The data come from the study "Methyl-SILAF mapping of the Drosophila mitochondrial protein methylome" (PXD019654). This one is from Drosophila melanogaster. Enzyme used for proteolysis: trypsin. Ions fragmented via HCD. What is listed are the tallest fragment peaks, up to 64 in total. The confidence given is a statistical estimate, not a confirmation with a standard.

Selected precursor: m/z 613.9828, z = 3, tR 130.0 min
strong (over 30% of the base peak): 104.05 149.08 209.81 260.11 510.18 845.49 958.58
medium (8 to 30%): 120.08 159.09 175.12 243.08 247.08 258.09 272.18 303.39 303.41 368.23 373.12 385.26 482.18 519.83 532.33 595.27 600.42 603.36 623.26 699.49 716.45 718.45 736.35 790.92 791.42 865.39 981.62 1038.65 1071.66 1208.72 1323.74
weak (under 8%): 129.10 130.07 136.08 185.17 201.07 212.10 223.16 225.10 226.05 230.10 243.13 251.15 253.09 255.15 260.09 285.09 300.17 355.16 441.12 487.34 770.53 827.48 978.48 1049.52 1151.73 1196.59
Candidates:
1. MQPC(cam)DHIIEIAFPLR (confidence 0.99)
Modifications: carbamidomethylation on C4
Chemical formula: C82H130N22O22S2
Calculated monoisotopic mass: 1838.9171 Da
Mass error: +5.1 ppm
Intensity explained: 60%
Backbone bonds with an ion: 11 of 14
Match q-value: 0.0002
Protein: Glutamate dehydrogenase, mitochondrial (Gdh, P54385)
Residues: 100-114
Organism: Drosophila melanogaster
Measured neutral mass: 1838.927 Da
What each peak is:
104.05: M immonium
120.08: F immonium
175.12: y1
223.16: int HI-CO
225.10: int DH-CO
230.10: int PC(cam)-CO
243.08: b2-NH3
243.13: int IE
251.15: int HI
253.09: int DH
258.09: int PC(cam)
260.11: b2
368.23: y3-NH3
373.12: int PC(cam)D
385.26: y3
510.18: int PC(cam)DH
532.33: y4
603.36: y5
623.26: int PC(cam)DHI
716.45: y6
736.35: int PC(cam)DHII
790.92: y13²⁺
791.42: y13²⁺+i
827.48: y7-H2O
845.49: y7
958.58: y8
1071.66: y9
1208.72: y10
1323.74: y11